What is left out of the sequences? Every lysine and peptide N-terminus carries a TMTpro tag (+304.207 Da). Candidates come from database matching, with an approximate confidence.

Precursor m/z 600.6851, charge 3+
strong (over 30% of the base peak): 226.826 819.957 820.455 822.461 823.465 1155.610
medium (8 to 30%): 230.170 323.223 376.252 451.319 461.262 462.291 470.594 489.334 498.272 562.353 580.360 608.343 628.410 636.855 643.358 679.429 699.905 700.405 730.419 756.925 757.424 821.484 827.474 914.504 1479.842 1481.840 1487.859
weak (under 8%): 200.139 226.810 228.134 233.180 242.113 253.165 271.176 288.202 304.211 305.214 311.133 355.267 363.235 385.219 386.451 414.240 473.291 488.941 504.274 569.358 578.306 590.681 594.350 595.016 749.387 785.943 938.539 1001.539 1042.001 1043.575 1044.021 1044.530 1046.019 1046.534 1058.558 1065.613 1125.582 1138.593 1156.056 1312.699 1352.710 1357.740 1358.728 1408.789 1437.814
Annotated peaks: 242.113 internal PGS; 271.176 y2-NH3+; 288.202 y2+; 305.214 intact tag; 323.223 b3++; 363.235 b4-NH3++; 376.252 b1+; 385.219 y3-NH3+; 414.240 y8++; 489.334 b2+; 578.306 y12++; 628.410 b3-NH3+; 643.358 b11++; 699.905 b12++; 700.405 b12++ M+1; 730.419 y7+; 756.925 b13++; 757.424 b13++ M+1; 827.474 y8+; 914.504 y9+; 1001.539 y10+; 1058.558 y11+; 1138.593 y12-NH3+; 1155.610 y12+
Candidates:
1) ALRPGSSPSGALNIR (0.99)
PTMs: only the fixed ones
Molecular formula: C71[13C]7H135N23[15N]2O23
Intensity explained: 28%
Cleavages seen: 11 of 14
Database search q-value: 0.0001
From protein: Uncharacterized FAD-dependent dehydrogenase (Bd1860, Q6MLZ3)
Protein's organism: Bdellovibrio bacteriovorus
Precursor neutral mass: 1799.033 Da

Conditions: The biological material was derived from Bdellovibrio bacteriovorus HD100. The sample: strain: HD100 and K-12 MG1655; material: cell pellet; genotype: wild type; medium: Ca/HEPES buffer. Digestion was done with trypsin. Recorded on Orbitrap Fusion Lumos.